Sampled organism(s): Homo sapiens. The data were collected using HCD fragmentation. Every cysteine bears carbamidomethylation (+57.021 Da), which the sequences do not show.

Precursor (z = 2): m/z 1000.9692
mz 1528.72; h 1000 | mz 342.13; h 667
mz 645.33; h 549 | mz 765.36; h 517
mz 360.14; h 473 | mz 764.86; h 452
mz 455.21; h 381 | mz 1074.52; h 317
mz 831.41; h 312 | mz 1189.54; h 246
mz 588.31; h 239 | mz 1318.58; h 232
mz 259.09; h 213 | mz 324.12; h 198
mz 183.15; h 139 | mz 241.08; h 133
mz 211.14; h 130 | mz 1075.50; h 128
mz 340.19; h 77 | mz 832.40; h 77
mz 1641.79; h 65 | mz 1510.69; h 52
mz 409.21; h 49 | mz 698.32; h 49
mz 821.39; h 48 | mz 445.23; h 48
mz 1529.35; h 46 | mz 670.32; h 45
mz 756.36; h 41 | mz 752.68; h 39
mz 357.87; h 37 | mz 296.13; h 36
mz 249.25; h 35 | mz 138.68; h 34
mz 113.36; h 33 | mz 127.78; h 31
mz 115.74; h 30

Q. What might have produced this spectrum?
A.
- EETLPLEDGWWGPGTRSA | 0.99

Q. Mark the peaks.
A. 588.31 is y6 | 645.33 is y7 | 831.41 is y8 | 1074.52 is y10 | 1189.54 is y11 | 1318.58 is y12 | 1528.72 is y14 | 764.86 is y14++ | 1641.79 is y15 | 259.09 is b2 | 360.14 is b3 | 1510.69 is b13 | 756.36 is y14-NH3++ | 241.08 is b2-H2O | 342.13 is b3-H2O | 455.21 is b4-H2O | 183.15 is internal LP-CO | 211.14 is internal LP | 340.19 is internal PLE | 698.32 is internal PLEDGW | 765.36 is y14++ iso1